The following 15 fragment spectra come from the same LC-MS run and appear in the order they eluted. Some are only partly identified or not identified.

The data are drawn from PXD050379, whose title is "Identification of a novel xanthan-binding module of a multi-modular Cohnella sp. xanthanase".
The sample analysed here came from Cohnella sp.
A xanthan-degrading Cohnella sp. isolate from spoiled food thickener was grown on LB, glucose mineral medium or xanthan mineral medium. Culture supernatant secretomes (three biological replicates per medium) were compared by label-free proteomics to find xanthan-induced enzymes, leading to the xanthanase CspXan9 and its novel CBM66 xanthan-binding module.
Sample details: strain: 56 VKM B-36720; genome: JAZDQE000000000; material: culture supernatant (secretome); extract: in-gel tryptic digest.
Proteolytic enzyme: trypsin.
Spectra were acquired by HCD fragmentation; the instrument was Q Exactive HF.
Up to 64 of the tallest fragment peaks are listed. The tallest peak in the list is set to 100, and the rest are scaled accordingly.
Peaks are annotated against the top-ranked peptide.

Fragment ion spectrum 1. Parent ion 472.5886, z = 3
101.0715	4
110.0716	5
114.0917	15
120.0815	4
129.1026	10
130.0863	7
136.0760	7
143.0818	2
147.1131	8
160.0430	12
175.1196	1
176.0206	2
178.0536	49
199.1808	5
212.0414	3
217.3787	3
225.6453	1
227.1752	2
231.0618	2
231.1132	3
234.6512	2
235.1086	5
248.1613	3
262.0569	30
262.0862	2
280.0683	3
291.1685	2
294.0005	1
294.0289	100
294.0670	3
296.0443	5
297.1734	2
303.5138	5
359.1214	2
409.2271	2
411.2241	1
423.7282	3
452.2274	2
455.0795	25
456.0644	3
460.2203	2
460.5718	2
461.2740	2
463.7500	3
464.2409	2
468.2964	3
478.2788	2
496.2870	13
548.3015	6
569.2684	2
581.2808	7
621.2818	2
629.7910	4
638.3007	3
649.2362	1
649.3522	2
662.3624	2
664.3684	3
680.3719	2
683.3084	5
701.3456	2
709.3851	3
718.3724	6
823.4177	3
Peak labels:
129.10: y1-H2O
130.09: y1-NH3
147.11: y1
291.17: y3
297.17: b5++
452.23: y10-NH3++
461.27: y5
468.30: a4
478.28: b4-H2O
496.29: b4
548.30: y6
649.35: y7
662.36: b6-H2O
680.37: b6
718.37: y8-H2O
823.42: y9
Plausible peptides: {"Q[+0.9840]RPIPSSTSGLSGK": "90%"}
Modified residues: deamidation on Q1
Mass error: +1.7 ppm
Explained intensity: 17%
Source protein: Gfo/Idh/MocA family oxidoreductase (KB449_19400, A0ABT6TK90)
Observed mass: 1414.744 Da
Order not fixed by the main ion series: Q1-I4, G10-L11, S12-G13

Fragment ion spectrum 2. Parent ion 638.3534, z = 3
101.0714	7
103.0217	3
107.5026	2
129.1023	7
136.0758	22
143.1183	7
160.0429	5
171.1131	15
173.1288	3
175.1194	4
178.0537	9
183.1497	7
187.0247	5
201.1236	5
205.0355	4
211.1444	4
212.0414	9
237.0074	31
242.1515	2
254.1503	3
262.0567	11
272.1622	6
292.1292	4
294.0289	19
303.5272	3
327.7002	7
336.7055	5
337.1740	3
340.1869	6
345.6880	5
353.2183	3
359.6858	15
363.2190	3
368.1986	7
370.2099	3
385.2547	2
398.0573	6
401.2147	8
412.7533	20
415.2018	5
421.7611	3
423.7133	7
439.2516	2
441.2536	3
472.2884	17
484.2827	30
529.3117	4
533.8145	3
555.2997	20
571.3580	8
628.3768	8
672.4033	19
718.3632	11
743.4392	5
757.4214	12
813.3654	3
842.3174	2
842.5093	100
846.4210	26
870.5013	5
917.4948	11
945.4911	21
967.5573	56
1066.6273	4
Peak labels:
101.07: imm Q
136.08: imm Y
175.12: y1
340.19: internal-PIE
359.69: b7++
370.21: y6-H2O++
401.21: y3
415.20: b8-NH3++
423.71: b8++
439.25: internal-VPIE
441.25: b5
484.28: y8++
529.31: y4
533.81: y9++
555.30: b6
628.38: y5
718.36: b7
757.42: y6
846.42: b8
870.50: y7
917.49: a9
945.49: b9
967.56: y8
1066.63: y9
Plausible peptides: {"RVGGANYQVPIEVKPER with an M+1 precursor": "99%"}
Modified residues: none
Explained intensity: 43%
Observed mass: 1912.038 Da (M+1 peak)
Order not fixed by the main ion series: R1-A5, P15-E16

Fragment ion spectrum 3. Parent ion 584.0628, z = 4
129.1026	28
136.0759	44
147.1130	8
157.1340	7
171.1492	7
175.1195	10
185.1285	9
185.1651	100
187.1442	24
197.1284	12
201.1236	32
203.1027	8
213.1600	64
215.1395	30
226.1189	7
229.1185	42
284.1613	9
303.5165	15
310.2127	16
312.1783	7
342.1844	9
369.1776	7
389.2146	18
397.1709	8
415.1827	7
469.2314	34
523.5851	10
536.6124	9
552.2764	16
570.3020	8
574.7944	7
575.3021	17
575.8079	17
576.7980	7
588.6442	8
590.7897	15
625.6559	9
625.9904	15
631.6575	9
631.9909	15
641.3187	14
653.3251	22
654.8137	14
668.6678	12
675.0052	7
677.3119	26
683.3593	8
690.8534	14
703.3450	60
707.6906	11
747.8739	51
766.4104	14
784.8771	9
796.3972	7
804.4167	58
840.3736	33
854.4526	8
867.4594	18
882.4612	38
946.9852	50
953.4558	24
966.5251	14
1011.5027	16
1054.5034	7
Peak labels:
175.12: y1
185.17: a2
213.16: b2
312.18: y2
342.18: y5++
415.18: internal-VEEG
536.61: y13+++
576.80: y9++
588.64: y15+++
631.66: y16+++
631.99: y16+++ M+1
641.32: y10++
683.36: y5
690.85: y11++
707.69: y18+++
747.87: y12++
804.42: y13++
882.46: y15++
946.99: y16++
1011.50: y17++
Plausible peptides: {"LVVEEGVINVERPSD[+14.0157]NKEHR": "60%", "LVVEEGVINVER[+14.0157]PSDNKEHR": "25%"}
Source protein: Large ribosomal subunit protein uL6 (rplF, A0ABT6TAR1)
Observed mass: 2332.222 Da

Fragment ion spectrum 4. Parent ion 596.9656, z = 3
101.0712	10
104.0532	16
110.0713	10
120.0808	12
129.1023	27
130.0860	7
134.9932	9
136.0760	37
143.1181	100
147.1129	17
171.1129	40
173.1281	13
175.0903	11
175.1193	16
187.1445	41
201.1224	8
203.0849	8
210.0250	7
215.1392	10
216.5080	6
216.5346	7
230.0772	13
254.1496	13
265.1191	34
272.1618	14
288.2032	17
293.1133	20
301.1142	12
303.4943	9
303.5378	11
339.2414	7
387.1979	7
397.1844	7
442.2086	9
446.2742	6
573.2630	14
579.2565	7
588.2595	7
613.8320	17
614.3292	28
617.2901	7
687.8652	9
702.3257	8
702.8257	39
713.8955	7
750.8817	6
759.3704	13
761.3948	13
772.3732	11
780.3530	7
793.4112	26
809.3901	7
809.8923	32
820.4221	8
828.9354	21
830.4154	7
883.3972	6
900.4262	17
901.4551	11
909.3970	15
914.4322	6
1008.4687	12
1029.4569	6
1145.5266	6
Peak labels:
110.07: imm H
136.08: imm Y
143.12: a2
171.11: b2
175.12: y1
254.15: b3-H2O
272.16: b3
387.20: y3
397.18: internal-STAH
573.26: y9++
617.29: y5
702.83: y12++
759.37: y13++
780.35: y6
809.89: y14++
909.40: y7
1008.47: y8
1145.53: y9
Plausible peptides: {"GITISTAHVEYETPN[+0.9840]R": "98%"}
Modified residues: deamidation on N15
Mass error: +3.3 ppm
Explained intensity: 40%
Observed mass: 1787.875 Da
Order not fixed by the main ion series: G1-I2, S5-A7, E12-T13, P14-N15

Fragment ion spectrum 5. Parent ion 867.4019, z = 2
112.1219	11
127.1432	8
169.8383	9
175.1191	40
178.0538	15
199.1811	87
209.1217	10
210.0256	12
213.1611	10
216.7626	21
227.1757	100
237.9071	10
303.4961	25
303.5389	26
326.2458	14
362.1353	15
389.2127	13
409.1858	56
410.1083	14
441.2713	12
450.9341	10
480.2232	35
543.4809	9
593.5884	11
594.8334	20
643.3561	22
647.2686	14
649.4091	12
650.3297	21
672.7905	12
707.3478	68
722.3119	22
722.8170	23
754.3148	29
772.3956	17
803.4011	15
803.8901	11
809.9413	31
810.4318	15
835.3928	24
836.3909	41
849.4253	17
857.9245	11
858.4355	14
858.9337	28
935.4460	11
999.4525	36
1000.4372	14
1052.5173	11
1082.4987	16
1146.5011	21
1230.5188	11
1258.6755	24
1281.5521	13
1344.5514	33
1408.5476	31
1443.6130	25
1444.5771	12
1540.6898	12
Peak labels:
175.12: y1
199.18: a2
213.16: internal-IV
227.18: b2
326.25: b3
409.19: y3
410.11: internal-DMM[+31.9898]
441.27: b4
480.22: y4
643.36: y7-CH4SO
647.27: y11++
650.33: y6
707.35: y7
722.31: y13-CH4SO++
722.82: y13-CH4SO++ M+1
754.31: y13++
772.40: y8-CH4SO
836.39: y8
999.45: y9
1344.55: y12-CH4SO
1408.55: y12
Plausible peptides: {"LIVDMM[+31.9898]YEGGLASM[+15.9949]R": "70%", "LIVDM[+31.9898]MYEGGLASM[+15.9949]R": "20%"}
Source protein: Ketol-acid reductoisomerase (NADP(+)) (ilvC, A0ABT6TK08)
Observed mass: 1732.789 Da

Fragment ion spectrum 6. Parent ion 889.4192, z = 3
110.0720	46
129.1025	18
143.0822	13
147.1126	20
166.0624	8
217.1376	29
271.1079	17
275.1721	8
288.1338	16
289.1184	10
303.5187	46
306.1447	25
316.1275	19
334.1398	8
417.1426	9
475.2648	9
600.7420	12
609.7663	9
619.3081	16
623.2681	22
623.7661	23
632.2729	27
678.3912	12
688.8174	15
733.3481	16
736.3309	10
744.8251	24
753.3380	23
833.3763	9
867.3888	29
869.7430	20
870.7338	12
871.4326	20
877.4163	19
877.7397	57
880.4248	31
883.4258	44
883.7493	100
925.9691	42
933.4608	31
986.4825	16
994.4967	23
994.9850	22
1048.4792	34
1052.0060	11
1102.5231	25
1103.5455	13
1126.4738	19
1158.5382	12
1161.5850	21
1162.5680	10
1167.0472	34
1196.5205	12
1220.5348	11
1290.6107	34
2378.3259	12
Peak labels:
110.07: imm H
129.10: y1-H2O
143.08: a1
147.11: y1
275.17: y2
306.14: a2
316.13: b2-H2O
334.14: b2
619.31: y5
623.27: b10-H2O++
623.77: b10-NH3++
632.27: b10++
688.82: b11++
733.35: y6
744.83: b12-NH3++
753.34: b12++
867.39: b14++
883.43: prec-H2O+++
883.75: prec-NH3+++
925.97: y16++
933.46: y8
994.50: y17++
1048.48: y9
1052.01: y18++
1102.52: y19++
1126.47: b9
1158.54: y20-NH3++
1161.59: y10
1167.05: y20++
1196.52: b20++
1290.61: y11
Plausible peptides: {"[+42.0106]-QYETDHPNVHIELDSLNTDQQK": "55%"}
Observed mass: 2665.236 Da

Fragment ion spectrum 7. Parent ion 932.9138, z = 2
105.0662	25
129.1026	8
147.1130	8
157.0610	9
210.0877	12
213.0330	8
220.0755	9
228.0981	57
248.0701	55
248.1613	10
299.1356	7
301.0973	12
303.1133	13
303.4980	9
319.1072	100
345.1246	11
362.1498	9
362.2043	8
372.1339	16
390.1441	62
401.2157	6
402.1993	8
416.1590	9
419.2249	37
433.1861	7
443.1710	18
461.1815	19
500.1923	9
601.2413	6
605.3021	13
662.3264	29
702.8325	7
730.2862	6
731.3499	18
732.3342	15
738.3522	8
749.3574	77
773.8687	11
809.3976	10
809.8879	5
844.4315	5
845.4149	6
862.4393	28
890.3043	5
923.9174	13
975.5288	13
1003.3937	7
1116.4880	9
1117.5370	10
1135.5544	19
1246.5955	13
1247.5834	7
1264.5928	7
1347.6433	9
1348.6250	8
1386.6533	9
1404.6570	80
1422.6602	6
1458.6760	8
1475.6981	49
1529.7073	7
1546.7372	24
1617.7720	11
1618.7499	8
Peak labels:
129.10: y1-H2O
147.11: y1
220.08: a2
248.07: b2
248.16: y2
301.10: b3-H2O
303.11: internal-C[+57.0215]AA
319.11: b3
362.15: a4
362.20: y3
372.13: b4-H2O
390.14: b4
401.22: y4-H2O
402.20: y4-NH3
419.22: y4
433.19: a5
443.17: b5-H2O
461.18: b5
500.19: b6-H2O
601.24: b7
605.30: y5
662.33: y6
702.83: y13++
730.29: b8
731.35: y7-H2O
732.33: y7-NH3
738.35: y14++
749.36: y7
773.87: y15++
809.40: y16++
844.43: y8-H2O
845.41: y8-NH3
862.44: y8
890.30: b9
923.92: prec-H2O++
975.53: y9
1003.39: b10
1116.49: b11
1117.54: y10-H2O
1135.55: y10
1246.60: y11-H2O
1247.58: y11-NH3
1264.59: y11
1347.64: y12
1386.65: y13-H2O
1404.66: y13
1458.68: y14-NH3
1475.70: y14
1529.71: y15-NH3
1546.74: y15
1617.77: y16
Plausible peptides: {"SC[+57.0215]AAAGT[-18.0106]EC[+57.0215]LISGWGNTK": "60%", "SC[+57.0215]AAAGTE[-18.0106]C[+57.0215]LISGWGNTK": "30%"}
Source protein: Trypsin (P00761)
Observed mass: 1863.813 Da

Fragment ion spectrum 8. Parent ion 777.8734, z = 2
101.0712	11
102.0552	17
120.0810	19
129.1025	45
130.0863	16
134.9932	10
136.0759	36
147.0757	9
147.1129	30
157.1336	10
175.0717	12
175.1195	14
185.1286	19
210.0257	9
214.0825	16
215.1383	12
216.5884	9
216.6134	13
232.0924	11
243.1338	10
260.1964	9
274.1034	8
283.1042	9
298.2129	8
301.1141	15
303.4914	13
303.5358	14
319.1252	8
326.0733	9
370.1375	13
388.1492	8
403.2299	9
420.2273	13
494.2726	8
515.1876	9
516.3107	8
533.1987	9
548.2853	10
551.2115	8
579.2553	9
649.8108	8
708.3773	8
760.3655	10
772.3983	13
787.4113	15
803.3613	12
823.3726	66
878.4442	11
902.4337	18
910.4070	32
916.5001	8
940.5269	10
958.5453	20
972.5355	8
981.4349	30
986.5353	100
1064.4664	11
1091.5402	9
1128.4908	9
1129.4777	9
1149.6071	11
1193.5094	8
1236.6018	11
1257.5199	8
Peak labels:
102.06: imm E
120.08: imm F
157.13: a2
175.12: y1
185.13: b2
298.21: b3
579.26: y4
823.37: y6
910.41: y7
981.43: y8
1128.49: y9
1257.52: y10
Plausible peptides: {"LAIEM[+15.9949]ASPFGW[+31.9898]ER": "80%"}
Observed mass: 1553.732 Da

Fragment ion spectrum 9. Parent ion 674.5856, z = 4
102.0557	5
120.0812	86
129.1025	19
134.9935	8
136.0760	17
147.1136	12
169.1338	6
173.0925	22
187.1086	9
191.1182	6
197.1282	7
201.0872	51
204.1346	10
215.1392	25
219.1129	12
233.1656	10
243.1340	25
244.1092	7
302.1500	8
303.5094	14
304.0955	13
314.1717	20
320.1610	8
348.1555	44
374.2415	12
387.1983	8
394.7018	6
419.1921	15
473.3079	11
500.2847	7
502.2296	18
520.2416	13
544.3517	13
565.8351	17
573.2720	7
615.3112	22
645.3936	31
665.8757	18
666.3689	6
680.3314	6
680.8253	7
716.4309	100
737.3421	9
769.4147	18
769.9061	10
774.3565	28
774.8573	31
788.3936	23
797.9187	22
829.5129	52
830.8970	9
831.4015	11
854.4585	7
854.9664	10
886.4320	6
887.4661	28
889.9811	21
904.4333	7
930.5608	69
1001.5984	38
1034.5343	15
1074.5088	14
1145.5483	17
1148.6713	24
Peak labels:
102.06: imm E
120.08: imm F
129.10: y1-H2O
136.08: imm Y
147.11: y1
187.11: y2-NH3
204.13: y2
304.10: internal-GMD
314.17: internal-VDV
394.70: b8++
573.27: y10++
615.31: internal-PGVDVF
680.33: y12++
737.34: y13-NH3++
774.36: y14++
774.86: y14++ M+1
788.39: b8
830.90: y15++
831.40: y15++ M+1
886.43: y7
887.47: b9
904.43: y16++
1034.53: b10
1074.51: y9
1145.55: y10
Plausible peptides: {"AGYKPGVDVFLGMDVASTEFYKDGK with an M+1 precursor": "90%"}
Modified residues: none
Explained intensity: 35%
Source protein: Enolase (eno, A0ABT6TPL8)
Observed mass: 2694.313 Da (M+1 peak)
Order not fixed by the main ion series: A1-D8, G12-M13, D14-V15, S17-T18, E19-D23

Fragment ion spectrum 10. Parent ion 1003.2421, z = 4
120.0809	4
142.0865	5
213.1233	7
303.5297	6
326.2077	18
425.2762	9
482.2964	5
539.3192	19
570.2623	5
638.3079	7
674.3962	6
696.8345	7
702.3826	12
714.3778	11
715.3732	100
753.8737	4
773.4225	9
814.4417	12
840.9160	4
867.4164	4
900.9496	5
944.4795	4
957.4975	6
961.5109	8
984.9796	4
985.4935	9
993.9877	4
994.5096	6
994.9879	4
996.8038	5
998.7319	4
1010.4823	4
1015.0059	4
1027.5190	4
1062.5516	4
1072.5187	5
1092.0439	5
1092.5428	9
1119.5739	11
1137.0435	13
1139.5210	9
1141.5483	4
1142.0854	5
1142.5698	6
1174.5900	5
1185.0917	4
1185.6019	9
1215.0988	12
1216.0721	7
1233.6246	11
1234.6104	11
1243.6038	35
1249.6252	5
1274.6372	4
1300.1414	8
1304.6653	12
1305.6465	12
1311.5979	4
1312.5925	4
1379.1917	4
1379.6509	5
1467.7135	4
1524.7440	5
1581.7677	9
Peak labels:
570.26: b12++
638.31: b7
696.83: b15-H2O++
714.38: y6
900.95: y17++
957.50: y18++
998.73: prec-NH3++++
1010.48: b11
1015.01: y19++
1072.52: y20++
1137.04: y21++
1139.52: b12
1215.10: y23++
1234.61: b13-H2O
1243.60: y24++
1300.14: y25++
1379.19: y27++
Plausible peptides: {"AAHAMGVSVEGELGTIGGVEDDLSVDEADASLAKPEEAIR with an M+1 precursor": "90%"}
Modified residues: none
Explained intensity: 27%
Source protein: Class II fructose-1,6-bisphosphate aldolase (fba, A0ABT6TRJ3)
Observed mass: 4008.939 Da (M+1 peak)
Order not fixed by the main ion series: A1-V7, S8-G11, G14-T15, G18-V19, S24-K34, P35-R40

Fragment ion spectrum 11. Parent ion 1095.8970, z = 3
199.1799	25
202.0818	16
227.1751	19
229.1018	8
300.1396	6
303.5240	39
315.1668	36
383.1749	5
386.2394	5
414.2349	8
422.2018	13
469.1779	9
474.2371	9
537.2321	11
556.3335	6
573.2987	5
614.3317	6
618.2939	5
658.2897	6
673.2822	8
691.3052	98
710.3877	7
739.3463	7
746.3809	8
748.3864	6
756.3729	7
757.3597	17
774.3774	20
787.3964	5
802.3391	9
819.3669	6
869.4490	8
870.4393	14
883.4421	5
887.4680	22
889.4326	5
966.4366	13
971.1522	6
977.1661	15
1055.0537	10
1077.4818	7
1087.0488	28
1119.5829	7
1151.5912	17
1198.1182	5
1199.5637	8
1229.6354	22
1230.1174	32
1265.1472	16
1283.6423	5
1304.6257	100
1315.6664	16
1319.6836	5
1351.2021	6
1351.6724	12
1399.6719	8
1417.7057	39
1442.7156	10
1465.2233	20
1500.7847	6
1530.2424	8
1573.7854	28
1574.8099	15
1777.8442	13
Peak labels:
199.18: a2
227.18: b2
556.33: y4
710.39: y13-H2O++
977.17: y28+++
1087.05: y20++
1119.58: y21-CH4SO++
1151.59: y21++
1229.64: y23++
1265.15: y24++
1315.67: y25++
1351.20: y26++
1465.22: y28++
Plausible peptides: {"IIEPMATAGVEPLASM[+15.9949]GYDAPLAVLSDRPQR with an M+1 precursor": "50%", "IIEPMATAGVEPLASMGYDAPLAVLSDRP[+15.9949]QR with an M+1 precursor": "35%"}
Source protein: Glutamate synthase large subunit (gltB, A0ABT6TBD1)
Observed mass: 3284.669 Da (M+1 peak)

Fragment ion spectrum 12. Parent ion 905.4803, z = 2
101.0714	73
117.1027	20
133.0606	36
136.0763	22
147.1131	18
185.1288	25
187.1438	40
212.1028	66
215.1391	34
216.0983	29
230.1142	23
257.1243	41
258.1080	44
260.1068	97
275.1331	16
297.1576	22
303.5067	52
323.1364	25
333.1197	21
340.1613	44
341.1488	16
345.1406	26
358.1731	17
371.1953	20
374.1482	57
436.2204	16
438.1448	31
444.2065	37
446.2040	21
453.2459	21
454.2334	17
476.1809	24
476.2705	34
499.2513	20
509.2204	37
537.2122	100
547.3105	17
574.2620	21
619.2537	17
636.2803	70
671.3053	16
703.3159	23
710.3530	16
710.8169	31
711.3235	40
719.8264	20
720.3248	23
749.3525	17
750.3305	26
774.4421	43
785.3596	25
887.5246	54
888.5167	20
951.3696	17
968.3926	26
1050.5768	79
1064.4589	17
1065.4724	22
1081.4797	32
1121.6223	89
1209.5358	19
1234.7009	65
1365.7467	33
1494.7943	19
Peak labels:
101.07: imm Q
136.08: imm Y
147.11: y1
297.16: b3-H2O
345.14: internal-SQE
444.21: b4
476.18: internal-SQEM
476.27: y4
547.31: y5
671.31: b6-NH3
774.44: y7
887.52: y8
1050.58: y9
1121.62: y10
1234.70: y11
1365.75: y12
1494.79: y13
Plausible peptides: {"VSQEMLAYINLASELK with an M+1 precursor": "99%"}
Modified residues: none
Explained intensity: 31%
Source protein: S-layer homology domain-containing protein (KB449_32355, A0ABT6TS52)
Observed mass: 1808.946 Da (M+1 peak)
Order not fixed by the main ion series: V1-Q3, N10-L11, S13-L15

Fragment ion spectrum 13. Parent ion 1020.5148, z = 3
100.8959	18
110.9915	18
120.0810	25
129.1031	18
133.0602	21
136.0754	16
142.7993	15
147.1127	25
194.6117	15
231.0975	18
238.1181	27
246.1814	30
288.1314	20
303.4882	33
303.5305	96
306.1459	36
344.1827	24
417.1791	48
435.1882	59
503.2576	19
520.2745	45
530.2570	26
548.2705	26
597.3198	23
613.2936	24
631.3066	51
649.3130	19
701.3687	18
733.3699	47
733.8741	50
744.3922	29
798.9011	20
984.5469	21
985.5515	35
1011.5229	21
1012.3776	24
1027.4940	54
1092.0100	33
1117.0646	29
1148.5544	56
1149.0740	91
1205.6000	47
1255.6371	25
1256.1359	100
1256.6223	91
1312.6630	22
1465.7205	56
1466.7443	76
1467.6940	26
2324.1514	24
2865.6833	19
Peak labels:
120.08: imm F
129.10: y1-H2O
147.11: y1
246.18: y2
288.13: b3-H2O
306.15: b3
344.18: internal-TEI
417.18: b4-H2O
435.19: b4
520.27: a5
530.26: b5-H2O
548.27: b5
631.31: b6-H2O
649.31: b6
701.37: y13-CH4SO++
733.37: y13++
733.87: y13++ M+1
744.39: b7-H2O
798.90: y14++
1027.49: y19++
1092.01: y20++
1148.55: y21++
1255.64: y23++
1256.14: y23++ M+1
1465.72: y13
Plausible peptides: {"FGTEITILEGADTIMPGFDKDM[+15.9949]SNLVVK with an M+2 precursor": "65%", "FGTEITILEGADTIMP[+15.9949]GFDKDMSNLVVK with an M+2 precursor": "25%"}
Source protein: Dihydrolipoyl dehydrogenase (lpdA, A0ABT6TFS5)
Observed mass: 3058.523 Da (M+2 peak)

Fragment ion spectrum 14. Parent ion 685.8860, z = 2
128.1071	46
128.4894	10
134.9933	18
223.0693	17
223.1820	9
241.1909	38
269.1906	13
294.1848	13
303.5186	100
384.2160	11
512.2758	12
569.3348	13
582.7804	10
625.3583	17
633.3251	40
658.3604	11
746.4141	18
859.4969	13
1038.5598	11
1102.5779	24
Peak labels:
128.11: a1
241.19: a2
269.19: b2
384.22: b3
512.28: b4
569.33: y5-CH4SO
625.36: b5
633.33: y5
746.41: y6
859.50: y7
1102.58: y9
Plausible peptides: {"[+42.0106]-LLDQILPM[+15.9949]LEK": "85%"}
Modified residues: acetylation on the N-terminus and oxidation on M8
Mass error: +3.5 ppm
Explained intensity: 55%
Observed mass: 1369.757 Da
Order not fixed by the main ion series: L1-L2, P7-K11

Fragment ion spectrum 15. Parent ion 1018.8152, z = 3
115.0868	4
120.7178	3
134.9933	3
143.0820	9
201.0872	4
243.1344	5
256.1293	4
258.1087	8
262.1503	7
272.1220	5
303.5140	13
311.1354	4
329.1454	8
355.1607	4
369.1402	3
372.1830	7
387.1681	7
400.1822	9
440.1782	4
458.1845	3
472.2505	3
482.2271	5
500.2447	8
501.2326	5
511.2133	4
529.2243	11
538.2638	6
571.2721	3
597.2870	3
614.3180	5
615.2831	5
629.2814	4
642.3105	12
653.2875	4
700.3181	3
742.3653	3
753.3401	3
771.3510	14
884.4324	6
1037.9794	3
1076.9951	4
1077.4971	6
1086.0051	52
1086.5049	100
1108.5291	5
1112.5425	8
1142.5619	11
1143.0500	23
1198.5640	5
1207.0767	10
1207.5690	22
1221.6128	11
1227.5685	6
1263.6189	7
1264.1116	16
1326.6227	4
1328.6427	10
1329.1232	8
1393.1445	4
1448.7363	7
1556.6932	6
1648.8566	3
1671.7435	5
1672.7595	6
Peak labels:
115.09: a2
143.08: b2
258.11: internal-AEG
262.15: y2
272.12: b3
311.14: b4-H2O
329.15: b4
400.18: b5
501.23: a6
511.21: b6-H2O
529.22: b6
538.26: y4
614.32: a7
642.31: b7
653.29: y5
753.34: b8-H2O
771.35: b8
884.43: b9
1112.54: y9
1227.57: y10
Plausible peptides: {"AAEGAELEIPAAMIESEIDSMLKDFESR with an M+2 precursor": "90%"}
Modified residues: none
Explained intensity: 24%
Source protein: Trigger factor (tig, A0ABT6TFU6)
Observed mass: 3053.424 Da (M+2 peak)
Order not fixed by the main ion series: P10-I18, S20-K23, F25-E26, S27-R28